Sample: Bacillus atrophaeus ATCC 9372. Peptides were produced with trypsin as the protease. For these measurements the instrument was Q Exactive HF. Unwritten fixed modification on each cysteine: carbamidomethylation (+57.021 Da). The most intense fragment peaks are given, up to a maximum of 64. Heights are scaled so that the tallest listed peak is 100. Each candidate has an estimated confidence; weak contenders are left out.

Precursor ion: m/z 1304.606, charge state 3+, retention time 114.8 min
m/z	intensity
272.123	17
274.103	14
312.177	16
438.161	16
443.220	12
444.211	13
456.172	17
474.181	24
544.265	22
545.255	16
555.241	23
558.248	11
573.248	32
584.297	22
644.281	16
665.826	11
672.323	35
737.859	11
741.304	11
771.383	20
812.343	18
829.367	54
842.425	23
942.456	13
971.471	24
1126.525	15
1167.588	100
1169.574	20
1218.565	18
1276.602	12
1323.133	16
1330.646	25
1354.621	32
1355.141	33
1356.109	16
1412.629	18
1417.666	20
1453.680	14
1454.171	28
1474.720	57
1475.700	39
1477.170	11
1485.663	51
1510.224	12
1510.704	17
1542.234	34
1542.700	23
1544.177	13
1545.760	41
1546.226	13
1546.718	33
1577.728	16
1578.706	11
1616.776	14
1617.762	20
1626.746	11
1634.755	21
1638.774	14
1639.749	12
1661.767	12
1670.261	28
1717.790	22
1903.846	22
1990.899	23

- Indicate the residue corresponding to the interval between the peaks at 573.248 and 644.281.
  The two peaks differ by 71.033; this matches alanine (A), residue mass 71.037.

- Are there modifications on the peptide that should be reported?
  Yes. Present: oxidation on M18.

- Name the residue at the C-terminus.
  Arginine [R].

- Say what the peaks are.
  312.177 y2; 443.220 y3; 544.265 y4; 672.323 y5; 771.383 y6; 842.425 y7; 971.471 y8; 1167.588 y10; 584.297 y10(2+); 1330.646 y11; 665.826 y11(2+); 1417.666 y12; 1474.720 y13; 737.859 y13(2+); 1545.760 y14; 1616.776 y15; 1717.790 y16; 1990.899 y19; 1354.621 y26(2+); 1485.663 y28(2+); 1542.234 y29(2+); 1577.728 y30(2+); 1634.755 y31(2+); 1670.261 y32(2+); 272.123 b3; 474.181 b5; 573.248 b6; 644.281 b7; 829.367 b9; 942.456 b10; 1661.767 b17; 1453.680 y28-CH4SO(2+); 1477.170 y28-NH3(2+); 1510.224 y29-CH4SO(2+); 456.172 b5-H2O; 555.241 b6-H2O; 741.304 b8-NH3; 812.343 b9-NH3; 1903.846 b19-H2O; 545.255 a6; 274.103 int(ASD); 1454.171 y28-CH4SO(2+)+i

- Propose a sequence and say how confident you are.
  AEASDVANAIFDGTDAIM(ox)LSGETAAGSYPVEAVQTMHR (high)

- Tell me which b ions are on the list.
  b3, b5, b6, b7, b9, b10 and b17.

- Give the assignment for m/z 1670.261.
  Identity of m/z 1670.261: y32(2+) - the last 32 residues (ANAIFDGTDAIMLSGETAAGSYPVEAVQTMHR), charge 2+.

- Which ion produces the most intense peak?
  Ion y10 is the peak at m/z 1167.588: the last 10 residues (PVEAVQTMHR), charge 1+.

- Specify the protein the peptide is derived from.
  Pyruvate kinase (BATR1942_12375, A0ABM5M011), residues 293 to 330.